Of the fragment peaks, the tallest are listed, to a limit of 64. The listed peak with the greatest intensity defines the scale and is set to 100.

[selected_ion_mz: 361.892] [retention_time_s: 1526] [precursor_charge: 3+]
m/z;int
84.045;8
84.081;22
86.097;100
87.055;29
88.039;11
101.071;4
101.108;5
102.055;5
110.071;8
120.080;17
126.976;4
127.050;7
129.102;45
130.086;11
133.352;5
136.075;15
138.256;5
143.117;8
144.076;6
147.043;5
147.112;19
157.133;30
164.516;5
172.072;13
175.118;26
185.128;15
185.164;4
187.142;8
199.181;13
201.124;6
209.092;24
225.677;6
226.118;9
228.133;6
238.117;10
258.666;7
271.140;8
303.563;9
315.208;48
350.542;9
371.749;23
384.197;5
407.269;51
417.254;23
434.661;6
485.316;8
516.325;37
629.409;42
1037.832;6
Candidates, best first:
1. NGVALIVNKR	50%
2. NGVAIIVNKR	50%
What each peak is, taking the likeliest candidate: 84.081 = immonium K-NH3; 86.097 = immonium L/I; 87.055 = a_1; 101.108 = immonium K; 144.076 = a_2; 157.133 = internal AL-CO; 172.072 = b_2; 175.118 = y_1; 185.128 = internal AL; 228.133 = internal GVA; 258.666 = y_4++; 271.140 = b_3; 315.208 = y_5++; 371.749 = y_6++; 407.269 = y_7++; 417.254 = y_3; 485.316 = y_9++; 516.325 = y_4; 629.409 = y_5

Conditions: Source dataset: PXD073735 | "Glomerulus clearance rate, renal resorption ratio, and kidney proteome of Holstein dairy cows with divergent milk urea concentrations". Species of origin: Bos taurus. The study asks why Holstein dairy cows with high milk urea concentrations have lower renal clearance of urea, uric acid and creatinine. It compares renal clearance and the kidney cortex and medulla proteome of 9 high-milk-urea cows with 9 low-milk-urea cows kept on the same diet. Sample conditions: strain: German Holstein; material: kidney cortex and medulla; medium: total mixed ration, 15% crude protein. The protease here was trypsin. Data were collected on Q Exactive HF.